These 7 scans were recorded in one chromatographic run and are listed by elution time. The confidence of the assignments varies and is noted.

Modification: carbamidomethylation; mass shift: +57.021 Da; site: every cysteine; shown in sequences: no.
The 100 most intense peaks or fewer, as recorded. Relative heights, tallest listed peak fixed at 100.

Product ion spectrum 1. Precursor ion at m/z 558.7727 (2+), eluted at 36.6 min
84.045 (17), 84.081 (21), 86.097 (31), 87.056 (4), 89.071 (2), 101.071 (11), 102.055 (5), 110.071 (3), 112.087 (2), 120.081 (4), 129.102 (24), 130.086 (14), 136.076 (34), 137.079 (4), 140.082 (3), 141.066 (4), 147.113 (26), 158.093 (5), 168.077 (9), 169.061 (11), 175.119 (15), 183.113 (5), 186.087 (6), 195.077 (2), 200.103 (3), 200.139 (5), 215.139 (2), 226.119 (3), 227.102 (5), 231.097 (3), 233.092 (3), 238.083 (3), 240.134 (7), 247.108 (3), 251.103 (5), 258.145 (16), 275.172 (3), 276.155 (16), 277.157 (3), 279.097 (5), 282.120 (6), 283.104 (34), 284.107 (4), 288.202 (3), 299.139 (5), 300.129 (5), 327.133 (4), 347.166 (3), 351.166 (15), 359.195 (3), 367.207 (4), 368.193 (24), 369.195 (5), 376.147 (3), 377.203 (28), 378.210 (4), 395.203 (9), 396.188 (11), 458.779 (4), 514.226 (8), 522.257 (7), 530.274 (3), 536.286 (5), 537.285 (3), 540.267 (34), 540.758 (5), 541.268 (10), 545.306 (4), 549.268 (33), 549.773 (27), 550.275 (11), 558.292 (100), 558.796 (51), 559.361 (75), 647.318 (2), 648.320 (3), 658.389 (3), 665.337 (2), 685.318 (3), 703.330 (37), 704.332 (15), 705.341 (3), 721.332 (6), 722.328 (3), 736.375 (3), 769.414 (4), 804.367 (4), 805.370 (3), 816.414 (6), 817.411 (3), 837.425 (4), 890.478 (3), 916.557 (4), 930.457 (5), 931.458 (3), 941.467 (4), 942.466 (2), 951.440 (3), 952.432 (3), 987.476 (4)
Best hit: QGNIYYTEK at M+1
Certainty: near certain
PTMs: none
Source protein: Arabinogalactan endo-beta-1,4-galactanase (PBR_0327, D8DXX8)
Annotation: 147.113: y1 +K | 276.155: y2 +E | 377.203: y3 +T | 540.267: y4 +Y | 703.330: y5 +Y | 816.414: y6 +I | 930.457: y7 +N | 987.476: y8 +G | 186.087: b2 +QG | 300.129: b3 +N | 129.102: y1-H2O | 130.086: y1-NH3 | 258.145: y2-H2O | 359.195: y3-H2O | 522.257: y4-H2O | 685.318: y5-H2O | 168.077: b2-H2O | 169.061: b2-NH3 | 282.120: b3-H2O | 283.104: b3-NH3 | 395.203: b4-H2O | 396.188: b4-NH3 | 721.332: b6-H2O | 101.071: a1 | 158.093: a2 | 549.268: precursor-H2O++ | 231.097: int. TE | 277.157: int. IY | 299.139: int. YY-CO | 327.133: int. YY | 541.268: int. IYYT | 84.045: imm(E-H2O) | 84.081: imm(K-NH3) | 86.097: imm(L/I) | 87.056: imm(N) | 102.055: imm(E) | 136.076: imm(Y) | 137.079: imm(Y) isotope | 284.107: b3-NH3 isotope | 378.210: y3 isotope | 549.773: precursor-H2O++ isotope | 550.275: precursor-H2O++ 2nd isotope | 704.332: y5 isotope | 705.341: y5 2nd isotope | 722.328: b6-H2O isotope | 817.411: y6 isotope | 931.458: y7 isotope

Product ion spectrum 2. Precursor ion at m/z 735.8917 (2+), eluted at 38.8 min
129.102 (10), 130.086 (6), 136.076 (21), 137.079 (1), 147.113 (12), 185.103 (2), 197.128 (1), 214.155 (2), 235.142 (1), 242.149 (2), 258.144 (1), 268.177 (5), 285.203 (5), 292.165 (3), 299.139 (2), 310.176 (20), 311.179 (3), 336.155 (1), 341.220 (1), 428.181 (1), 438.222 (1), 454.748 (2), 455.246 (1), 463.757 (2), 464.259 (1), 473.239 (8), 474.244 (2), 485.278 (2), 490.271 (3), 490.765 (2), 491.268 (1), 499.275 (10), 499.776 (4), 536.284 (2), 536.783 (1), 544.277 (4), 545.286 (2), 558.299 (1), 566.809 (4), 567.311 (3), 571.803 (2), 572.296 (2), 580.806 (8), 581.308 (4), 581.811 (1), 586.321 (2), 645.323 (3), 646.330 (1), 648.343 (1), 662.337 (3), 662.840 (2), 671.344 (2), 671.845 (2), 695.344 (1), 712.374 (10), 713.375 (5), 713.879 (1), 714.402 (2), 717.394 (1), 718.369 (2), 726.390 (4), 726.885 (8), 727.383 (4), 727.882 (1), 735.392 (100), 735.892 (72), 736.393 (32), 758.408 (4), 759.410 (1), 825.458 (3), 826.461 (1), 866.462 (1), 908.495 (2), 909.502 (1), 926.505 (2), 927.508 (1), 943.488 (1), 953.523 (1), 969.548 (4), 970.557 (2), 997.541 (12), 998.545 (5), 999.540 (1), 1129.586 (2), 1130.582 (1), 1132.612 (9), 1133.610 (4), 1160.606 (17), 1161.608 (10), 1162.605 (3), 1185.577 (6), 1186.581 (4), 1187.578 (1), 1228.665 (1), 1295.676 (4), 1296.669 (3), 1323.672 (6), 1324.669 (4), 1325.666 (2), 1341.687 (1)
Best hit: KRPTNDITAYYK at M+1
Certainty: near certain
PTMs: none
Source protein: Outer membrane protein beta-barrel domain-containing protein (PBR_0800, D8E0H5)
Annotation: 147.113: y1 +K | 310.176: y2 +Y | 473.239: y3 +Y | 544.277: y4 +A | 645.323: y5 +T | 758.408: y6 +I | 1185.577: y10 | 1341.687: y11 +R | 671.344: y11++ | 285.203: b2 +KR | 712.374: b6 | 825.458: b7 +I | 926.505: b8 +T | 463.757: b8++ | 997.541: b9 +A | 499.275: b9++ | 1160.606: b10 +Y | 580.806: b10++ | 1323.672: b11 +Y | 662.337: b11++ | 129.102: y1-H2O | 130.086: y1-NH3 | 292.165: y2-H2O | 268.177: b2-NH3 | 695.344: b6-NH3 | 908.495: b8-H2O | 454.748: b8-H2O++ | 490.271: b9-H2O++ | 490.765: b9-NH3++ | 571.803: b10-H2O++ | 572.296: b10-NH3++ | 969.548: a9 | 1132.612: a10 | 1295.676: a11 | 726.390: precursor-H2O++ | 735.392: precursor++ | 336.155: int. TAY | 428.181: int. PTND | 136.076: imm(Y) | 137.079: imm(Y) isotope | 311.179: y2 isotope | 455.246: b8-H2O++ isotope | 464.259: b8++ isotope | 474.244: y3 isotope | 491.268: b9-NH3++ isotope | 499.776: b9++ isotope | 545.286: y4 isotope | 581.308: b10++ isotope | 581.811: b10++ 2nd isotope | 646.330: y5 isotope | 662.840: b11++ isotope | 671.845: y11++ isotope | 713.375: b6 isotope | 726.885: precursor-H2O++ isotope | 727.383: precursor-H2O++ 2nd isotope | 727.882: precursor-H2O++ 3rd isotope | 735.892: precursor++ isotope | 736.393: precursor++ 2nd isotope | 759.410: y6 isotope | 826.461: b7 isotope | 909.502: b8-H2O isotope | 927.508: b8 isotope | 970.557: a9 isotope | 998.545: b9 isotope | 999.540: b9 2nd isotope | 1133.610: a10 isotope | 1161.608: b10 isotope | 1162.605: b10 2nd isotope | 1186.581: y10 isotope | 1187.578: y10 2nd isotope | 1296.669: a11 isotope | 1324.669: b11 isotope | 1325.666: b11 2nd isotope

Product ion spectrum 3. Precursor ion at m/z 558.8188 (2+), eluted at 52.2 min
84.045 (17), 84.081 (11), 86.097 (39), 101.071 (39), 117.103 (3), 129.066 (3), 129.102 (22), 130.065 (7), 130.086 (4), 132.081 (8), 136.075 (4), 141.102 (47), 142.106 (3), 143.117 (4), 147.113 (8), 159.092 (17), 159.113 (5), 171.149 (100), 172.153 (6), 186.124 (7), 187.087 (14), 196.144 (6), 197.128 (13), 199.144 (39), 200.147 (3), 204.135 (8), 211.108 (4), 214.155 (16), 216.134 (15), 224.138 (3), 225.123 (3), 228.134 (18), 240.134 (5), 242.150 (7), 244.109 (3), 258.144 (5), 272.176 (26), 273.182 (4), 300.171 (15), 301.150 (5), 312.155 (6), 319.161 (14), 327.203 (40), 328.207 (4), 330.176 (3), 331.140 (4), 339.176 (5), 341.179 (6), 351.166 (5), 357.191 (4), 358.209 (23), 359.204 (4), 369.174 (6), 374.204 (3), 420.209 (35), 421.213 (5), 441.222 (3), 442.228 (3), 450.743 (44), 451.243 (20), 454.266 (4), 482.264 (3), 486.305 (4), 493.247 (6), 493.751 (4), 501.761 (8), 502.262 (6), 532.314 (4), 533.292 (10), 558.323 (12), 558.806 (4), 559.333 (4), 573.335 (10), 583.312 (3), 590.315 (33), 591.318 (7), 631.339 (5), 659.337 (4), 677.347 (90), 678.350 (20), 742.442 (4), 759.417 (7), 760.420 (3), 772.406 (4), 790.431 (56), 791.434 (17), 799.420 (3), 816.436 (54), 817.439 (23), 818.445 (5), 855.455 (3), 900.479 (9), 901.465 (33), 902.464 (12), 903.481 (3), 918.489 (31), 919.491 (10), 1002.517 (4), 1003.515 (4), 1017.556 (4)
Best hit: VVQISGLTS[+27.9949]GK
Certainty: very likely
PTMs: formylation on S9
Source protein: Putative lipoprotein (PBR_1964, D8DWD4)
Annotation: 147.113: y1 +K | 204.135: y2 +G | 319.161: y3 +S[+27.9949] | 420.209: y4 +T | 533.292: y5 +L | 590.315: y6 +G | 677.347: y7 +S | 339.176: y7++ | 790.431: y8 +I | 918.489: y9 +Q | 1017.556: y10 +V | 199.144: b2 +VV | 327.203: b3 +Q | 129.102: y1-H2O | 130.086: y1-NH3 | 186.124: y2-H2O | 301.150: y3-H2O | 258.144: y5-H2O++ | 659.337: y7-H2O | 330.176: y7-H2O++ | 900.479: y9-H2O | 901.465: y9-NH3 | 450.743: y9-H2O++ | 171.149: a2 | 214.155: int. QI-CO | 228.134: int. VQ | 242.150: int. QI | 84.045: imm(Q-NH3) | 84.081: imm(K-NH3) | 86.097: imm(L/I) | 101.071: imm(Q) | 172.153: a2 isotope | 200.147: b2 isotope | 328.207: b3 isotope | 421.213: y4 isotope | 451.243: y9-H2O++ isotope | 591.318: y6 isotope | 678.350: y7 isotope | 791.434: y8 isotope | 902.464: y9-NH3 isotope | 919.491: y9 isotope

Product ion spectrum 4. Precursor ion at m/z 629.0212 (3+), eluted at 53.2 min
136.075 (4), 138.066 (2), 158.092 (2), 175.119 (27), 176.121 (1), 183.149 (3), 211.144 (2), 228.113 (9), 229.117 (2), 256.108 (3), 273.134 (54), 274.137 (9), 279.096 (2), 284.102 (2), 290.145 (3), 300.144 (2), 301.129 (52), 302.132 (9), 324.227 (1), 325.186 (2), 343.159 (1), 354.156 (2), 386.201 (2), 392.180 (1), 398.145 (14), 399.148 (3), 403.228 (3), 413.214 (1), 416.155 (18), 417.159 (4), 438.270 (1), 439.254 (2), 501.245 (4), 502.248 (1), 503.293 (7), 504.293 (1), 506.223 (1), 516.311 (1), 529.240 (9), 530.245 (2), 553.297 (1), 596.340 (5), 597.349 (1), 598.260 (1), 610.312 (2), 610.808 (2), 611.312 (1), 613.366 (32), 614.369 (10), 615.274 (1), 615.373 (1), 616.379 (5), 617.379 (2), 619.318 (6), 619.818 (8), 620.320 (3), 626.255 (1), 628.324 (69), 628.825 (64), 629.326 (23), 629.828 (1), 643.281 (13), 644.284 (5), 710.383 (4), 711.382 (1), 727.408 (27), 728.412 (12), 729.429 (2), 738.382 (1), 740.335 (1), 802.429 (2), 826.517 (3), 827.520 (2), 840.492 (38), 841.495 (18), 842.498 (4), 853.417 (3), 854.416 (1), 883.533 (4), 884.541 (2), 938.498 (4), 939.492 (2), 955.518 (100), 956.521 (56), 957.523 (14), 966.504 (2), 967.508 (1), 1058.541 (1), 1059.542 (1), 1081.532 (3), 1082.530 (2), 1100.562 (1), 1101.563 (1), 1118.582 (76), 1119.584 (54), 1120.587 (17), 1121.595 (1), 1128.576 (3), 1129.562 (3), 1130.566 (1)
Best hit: KISGTVTDAQGPIIGATVR at M+1
Certainty: likely
Annotation: 175.119: y1 +R | 503.293: y5 | 616.379: y6 +I | 826.517: y8 +PI | 883.533: y9 +G | 802.429: b8 | 1058.541: b11 +AQG | 158.092: y1-NH3 | 176.121: y1 isotope | 504.293: y5 isotope | 617.379: y6 isotope | 827.520: y8 isotope | 884.541: y9 isotope | 1059.542: b11 isotope

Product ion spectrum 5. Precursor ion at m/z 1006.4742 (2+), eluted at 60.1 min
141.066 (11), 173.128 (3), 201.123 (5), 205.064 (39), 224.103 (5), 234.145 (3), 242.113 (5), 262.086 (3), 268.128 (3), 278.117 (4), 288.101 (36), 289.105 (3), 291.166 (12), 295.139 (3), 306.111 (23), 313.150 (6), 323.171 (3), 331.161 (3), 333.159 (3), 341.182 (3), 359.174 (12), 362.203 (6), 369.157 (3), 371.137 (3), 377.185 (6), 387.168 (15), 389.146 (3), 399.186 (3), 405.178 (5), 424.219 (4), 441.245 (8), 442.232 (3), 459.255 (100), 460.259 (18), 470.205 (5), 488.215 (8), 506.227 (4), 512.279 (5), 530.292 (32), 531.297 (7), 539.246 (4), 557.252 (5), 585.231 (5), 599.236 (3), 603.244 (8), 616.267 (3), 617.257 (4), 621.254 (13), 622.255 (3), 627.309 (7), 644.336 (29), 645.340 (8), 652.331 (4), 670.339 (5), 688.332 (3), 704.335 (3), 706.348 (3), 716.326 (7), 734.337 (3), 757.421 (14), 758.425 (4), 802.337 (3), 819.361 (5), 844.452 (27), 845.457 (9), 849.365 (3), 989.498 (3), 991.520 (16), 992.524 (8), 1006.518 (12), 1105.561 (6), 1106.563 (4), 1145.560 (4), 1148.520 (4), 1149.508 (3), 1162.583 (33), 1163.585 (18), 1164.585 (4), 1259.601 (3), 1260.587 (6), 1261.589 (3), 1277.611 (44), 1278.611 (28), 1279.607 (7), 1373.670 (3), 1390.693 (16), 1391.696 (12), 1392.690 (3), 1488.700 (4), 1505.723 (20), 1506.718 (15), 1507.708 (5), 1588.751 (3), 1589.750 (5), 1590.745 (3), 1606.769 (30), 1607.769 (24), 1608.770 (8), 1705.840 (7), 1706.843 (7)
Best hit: M[+15.9949]GTVTDIDGNFSLNAPAGSK at M+1
Certainty: near certain
PTMs: oxidation on M1
Source protein: Putative RagA protein (PBR_0001, D8DXH1)
Annotation: 234.145: y2 +SK | 291.166: y3 +G | 362.203: y4 +A | 459.255: y5 +P | 530.292: y6 +A | 644.336: y7 +N | 757.421: y8 +L | 844.452: y9 +S | 991.520: y10 +F | 1105.561: y11 +N | 1162.583: y12 +G | 1277.611: y13 +D | 1390.693: y14 +I | 1505.723: y15 +D | 1606.769: y16 +T | 1705.840: y17 +V | 205.064: b2 +M[+15.9949]G | 306.111: b3 +T | 405.178: b4 +V | 506.227: b5 +T | 621.254: b6 +D | 734.337: b7 +I | 849.365: b8 +D | 441.245: y5-H2O | 442.232: y5-NH3 | 512.279: y6-H2O | 627.309: y7-NH3 | 1145.560: y12-NH3 | 1259.601: y13-H2O | 1260.587: y13-NH3 | 1373.670: y14-NH3 | 1488.700: y15-NH3 | 1588.751: y16-H2O | 1589.750: y16-NH3 | 141.066: b2-CH4SO | 242.113: b3-CH4SO | 288.101: b3-H2O | 341.182: b4-CH4SO | 387.168: b4-H2O | 488.215: b5-H2O | 557.252: b6-CH4SO | 603.244: b6-H2O | 670.339: b7-CH4SO | 716.326: b7-H2O | 278.117: a3 | 377.185: a4 | 706.348: a7 | 173.128: int. TV-CO | 201.123: int. TV | 313.150: int. PAGS | 289.105: b3-H2O isotope | 460.259: y5 isotope | 531.297: y6 isotope | 622.255: b6 isotope | 645.340: y7 isotope | 758.425: y8 isotope | 845.457: y9 isotope | 992.524: y10 isotope | 1106.563: y11 isotope | 1163.585: y12 isotope | 1164.585: y12 2nd isotope | 1261.589: y13-NH3 isotope | 1278.611: y13 isotope | 1279.607: y13 2nd isotope | 1391.696: y14 isotope | 1392.690: y14 2nd isotope | 1506.718: y15 isotope | 1590.745: y16-NH3 isotope | 1607.769: y16 isotope | 1608.770: y16 2nd isotope | 1706.843: y17 isotope

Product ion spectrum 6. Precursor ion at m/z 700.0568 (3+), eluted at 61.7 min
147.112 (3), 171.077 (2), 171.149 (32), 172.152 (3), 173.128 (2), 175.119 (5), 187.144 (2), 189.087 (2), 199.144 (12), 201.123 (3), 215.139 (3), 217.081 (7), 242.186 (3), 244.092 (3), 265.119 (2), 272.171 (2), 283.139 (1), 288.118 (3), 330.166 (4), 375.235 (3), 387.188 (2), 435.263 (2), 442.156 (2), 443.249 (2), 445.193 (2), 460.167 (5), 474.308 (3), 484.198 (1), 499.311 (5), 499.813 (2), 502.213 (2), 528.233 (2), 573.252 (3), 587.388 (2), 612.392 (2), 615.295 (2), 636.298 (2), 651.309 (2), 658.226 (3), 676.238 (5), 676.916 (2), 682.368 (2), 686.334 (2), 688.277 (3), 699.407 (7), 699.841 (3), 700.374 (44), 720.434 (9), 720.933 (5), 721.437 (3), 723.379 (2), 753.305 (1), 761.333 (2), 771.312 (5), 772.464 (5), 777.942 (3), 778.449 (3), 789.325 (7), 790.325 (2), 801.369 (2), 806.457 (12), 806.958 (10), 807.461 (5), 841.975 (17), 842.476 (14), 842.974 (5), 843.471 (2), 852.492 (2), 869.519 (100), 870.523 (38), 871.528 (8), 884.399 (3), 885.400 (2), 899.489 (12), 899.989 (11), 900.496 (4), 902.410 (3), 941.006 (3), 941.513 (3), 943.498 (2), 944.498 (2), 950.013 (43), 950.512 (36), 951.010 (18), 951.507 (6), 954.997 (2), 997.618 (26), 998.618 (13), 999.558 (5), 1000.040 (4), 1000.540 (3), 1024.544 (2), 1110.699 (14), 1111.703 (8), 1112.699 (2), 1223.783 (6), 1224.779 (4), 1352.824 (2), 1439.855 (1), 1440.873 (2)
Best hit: VVTDAGDSELLKPGQIVTVR at M+1
Certainty: near certain
PTMs: none
Source protein: DNA-directed RNA polymerase subunit beta' (rpoC, D8E067)
Annotation: 175.119: y1 +R | 375.235: y3 +TV | 474.308: y4 +V | 587.388: y5 +I | 772.464: y7 +GQ | 869.519: y8 +P | 435.263: y8++ | 997.618: y9 +K | 499.311: y9++ | 1110.699: y10 +L | 1223.783: y11 +L | 612.392: y11++ | 1352.824: y12 +E | 676.916: y12++ | 1439.855: y13 +S | 720.434: y13++ | 777.942: y14++ +D | 806.457: y15++ +G | 841.975: y16++ +A | 899.489: y17++ +D | 950.013: y18++ +T | 199.144: b2 +VV | 852.492: y8-NH3 | 941.006: y18-H2O++ | 171.149: a2 | 173.128: int. VT-CO | 189.087: int. TD-CO | 201.123: int. VT | 217.081: int. TD | 242.186: int. LK | 244.092: int. DAG | 283.139: int. PGQ | 288.118: int. TDA | 330.166: int. SEL | 387.188: int. VTDA | 443.249: int. SELL | 445.193: int. DSEL | 172.152: a2 isotope | 499.813: y9++ isotope | 720.933: y13++ isotope | 721.437: y13++ 2nd isotope | 778.449: y14++ isotope | 806.958: y15++ isotope | 807.461: y15++ 2nd isotope | 842.476: y16++ isotope | 842.974: y16++ 2nd isotope | 843.471: y16++ 3rd isotope | 870.523: y8 isotope | 871.528: y8 2nd isotope | 899.989: y17++ isotope | 900.496: y17++ 2nd isotope | 941.513: y18-H2O++ isotope | 950.512: y18++ isotope | 951.010: y18++ 2nd isotope | 951.507: y18++ 3rd isotope | 998.618: y9 isotope | 1111.703: y10 isotope | 1112.699: y10 2nd isotope | 1224.779: y11 isotope

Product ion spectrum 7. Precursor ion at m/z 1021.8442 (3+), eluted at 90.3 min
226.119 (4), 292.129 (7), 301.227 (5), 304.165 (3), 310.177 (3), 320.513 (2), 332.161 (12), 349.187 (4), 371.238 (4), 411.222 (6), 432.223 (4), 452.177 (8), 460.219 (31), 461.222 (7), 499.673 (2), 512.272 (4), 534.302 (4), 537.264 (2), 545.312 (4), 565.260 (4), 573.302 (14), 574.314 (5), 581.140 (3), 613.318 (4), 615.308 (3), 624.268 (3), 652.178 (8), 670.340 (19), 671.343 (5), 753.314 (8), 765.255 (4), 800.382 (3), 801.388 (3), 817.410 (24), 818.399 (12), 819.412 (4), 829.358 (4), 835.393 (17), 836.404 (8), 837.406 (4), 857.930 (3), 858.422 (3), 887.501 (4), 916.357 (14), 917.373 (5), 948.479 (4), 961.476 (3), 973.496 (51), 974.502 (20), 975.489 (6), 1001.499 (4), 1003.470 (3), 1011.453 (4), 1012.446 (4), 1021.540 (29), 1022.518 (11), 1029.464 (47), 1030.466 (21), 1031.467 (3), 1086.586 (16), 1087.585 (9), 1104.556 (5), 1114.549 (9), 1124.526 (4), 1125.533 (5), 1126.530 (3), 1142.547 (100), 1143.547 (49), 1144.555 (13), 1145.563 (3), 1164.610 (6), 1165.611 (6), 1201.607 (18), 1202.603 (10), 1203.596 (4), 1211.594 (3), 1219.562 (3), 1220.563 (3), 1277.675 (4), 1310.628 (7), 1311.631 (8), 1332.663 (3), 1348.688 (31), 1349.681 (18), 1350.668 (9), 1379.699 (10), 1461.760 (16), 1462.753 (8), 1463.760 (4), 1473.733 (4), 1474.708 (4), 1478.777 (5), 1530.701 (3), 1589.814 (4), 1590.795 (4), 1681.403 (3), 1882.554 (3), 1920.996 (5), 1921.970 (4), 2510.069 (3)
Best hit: SLNHGDEYLIPAYQLFDIGVFGTTTYK at M+1
Certainty: near certain
PTMs: none
Source protein: TonB-dependent receptor (PBR_1563, D8DTX7)
Annotation: 310.177: y2 +YK | 411.222: y3 +T | 512.272: y4 +T | 613.318: y5 +T | 670.340: y6 +G | 817.410: y7 +F | 973.496: y9 +GV | 1086.586: y10 +I | 1201.607: y11 +D | 1348.688: y12 +F | 1461.760: y13 +L | 1589.814: y14 +Q | 1920.996: y17 +PAY | 624.268: b6 | 753.314: b7 +E | 1029.464: b9 +YL | 1142.547: b10 +I | 1310.628: b12 +PA | 801.388: b14++ +YQ | 857.930: b15++ +L | 800.382: y7-NH3 | 1211.594: y21-NH3++ | 1011.453: b9-H2O | 1012.446: b9-NH3 | 1124.526: b10-H2O | 1125.533: b10-NH3 | 1114.549: b20-H2O++ | 292.129: int. YQ | 304.165: int. GVF | 332.161: int. PAY | 460.219: int. PAYQ | 573.302: int. PAYQL | 461.222: int. PAYQ isotope | 671.343: y6 isotope | 974.502: y9 isotope | 1030.466: b9 isotope | 1031.467: b9 2nd isotope | 1087.585: y10 isotope | 1126.530: b10-NH3 isotope | 1143.547: b10 isotope | 1144.555: b10 2nd isotope | 1145.563: b10 3rd isotope | 1202.603: y11 isotope | 1203.596: y11 2nd isotope | 1311.631: b12 isotope | 1349.681: y12 isotope | 1462.753: y13 isotope | 1463.760: y13 2nd isotope

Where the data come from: Organism: Segatella baroniae B14. Conditions of this sample: strain: B14; material: cells; medium: M2-B. Proteins were proteolysed with trypsin. Fragmentation by HCD; spectra measured on Q Exactive HF.